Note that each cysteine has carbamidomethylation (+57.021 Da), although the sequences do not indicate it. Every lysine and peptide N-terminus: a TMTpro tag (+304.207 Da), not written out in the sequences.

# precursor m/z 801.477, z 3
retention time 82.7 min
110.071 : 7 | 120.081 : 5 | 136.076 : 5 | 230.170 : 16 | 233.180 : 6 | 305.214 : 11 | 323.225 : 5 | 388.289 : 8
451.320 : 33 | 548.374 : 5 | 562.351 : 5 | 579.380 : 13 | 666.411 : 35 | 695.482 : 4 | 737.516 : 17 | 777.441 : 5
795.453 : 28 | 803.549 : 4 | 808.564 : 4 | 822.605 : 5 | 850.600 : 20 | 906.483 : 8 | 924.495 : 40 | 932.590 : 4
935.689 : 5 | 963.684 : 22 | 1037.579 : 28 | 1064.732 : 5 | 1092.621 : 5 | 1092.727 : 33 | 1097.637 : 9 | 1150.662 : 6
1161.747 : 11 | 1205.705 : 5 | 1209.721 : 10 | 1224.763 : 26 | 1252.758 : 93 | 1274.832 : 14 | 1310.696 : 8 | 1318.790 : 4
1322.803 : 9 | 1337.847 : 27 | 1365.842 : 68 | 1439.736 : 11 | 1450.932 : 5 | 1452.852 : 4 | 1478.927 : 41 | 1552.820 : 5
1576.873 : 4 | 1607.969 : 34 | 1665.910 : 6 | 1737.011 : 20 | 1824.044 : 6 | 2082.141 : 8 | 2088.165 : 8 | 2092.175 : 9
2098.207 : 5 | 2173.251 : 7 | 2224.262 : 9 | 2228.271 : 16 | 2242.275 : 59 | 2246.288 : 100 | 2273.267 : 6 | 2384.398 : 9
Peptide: KIIECIIEESQK
Estimated probability: 99%
Elemental formula: C88[13C]21H187N19[15N]6O31S
Cleavages seen: 11 of 11
Protein: WD repeat-containing protein 44 (Wdr44, Q9R037)
Position in protein: 52-63
Neutral mass: 2401.409 Da
Order not shown by the fragments: none
Matched peaks:
- 305.214: cleaved tag
- 451.320: y1
- 562.351: y2-NH3
- 579.380: y2
- 666.411: y3
- 737.516: b1
- 777.441: y4-H2O
- 795.453: y4
- 822.605: a2
- 850.600: b2
- 906.483: y5-H2O
- 924.495: y5
- 935.689: a3
- 963.684: b3
- 1037.579: y6
- 1064.732: a4
- 1092.727: b4
- 1150.662: y7
- 1224.763: a5
- 1252.758: b5
- 1310.696: y8
- 1337.847: a6
- 1365.842: b6
- 1439.736: y9
- 1450.932: a7
- 1478.927: b7
- 1552.820: y10
- 1607.969: b8
- 1665.910: y11
- 1737.011: b9
- 1824.044: b10

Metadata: The material is from Rattus norvegicus. The sample: material: hippocampus; time: young adult (8 weeks old at start); tmt mix: ethanol gavage and water gavage rats; fraction: 10. The peptides come from proteins digested with trypsin. Acquisition was done on Q Exactive HF.